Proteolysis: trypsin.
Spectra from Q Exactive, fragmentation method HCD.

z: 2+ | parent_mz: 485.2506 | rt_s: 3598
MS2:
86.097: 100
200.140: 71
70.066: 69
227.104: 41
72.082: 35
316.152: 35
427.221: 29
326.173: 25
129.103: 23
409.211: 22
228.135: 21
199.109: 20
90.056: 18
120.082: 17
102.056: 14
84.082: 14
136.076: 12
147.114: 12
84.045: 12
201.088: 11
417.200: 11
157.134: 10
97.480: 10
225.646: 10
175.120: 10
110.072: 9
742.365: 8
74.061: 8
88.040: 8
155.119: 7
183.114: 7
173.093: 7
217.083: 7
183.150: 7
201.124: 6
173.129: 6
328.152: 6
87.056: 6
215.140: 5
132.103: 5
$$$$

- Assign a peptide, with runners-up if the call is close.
  NLPEVTPEA - 95%

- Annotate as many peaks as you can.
  86.10: imm. L/I
200.14: a2+
70.07: imm. P
227.10: int(PE)
72.08: imm. V
316.15: y3+
427.22: int(PEVT)
326.17: int(PEV)
228.14: b2+
199.11: int(TP)
90.06: y1+
102.06: imm. E
84.05: imm. E-H2O
201.09: y2-H2O+
417.20: y4+
742.37: y7+
74.06: imm. T
183.11: int(VT-H2O)
201.12: int(VT)
173.13: int(VT-CO)
328.15: int(TPE)
87.06: a1+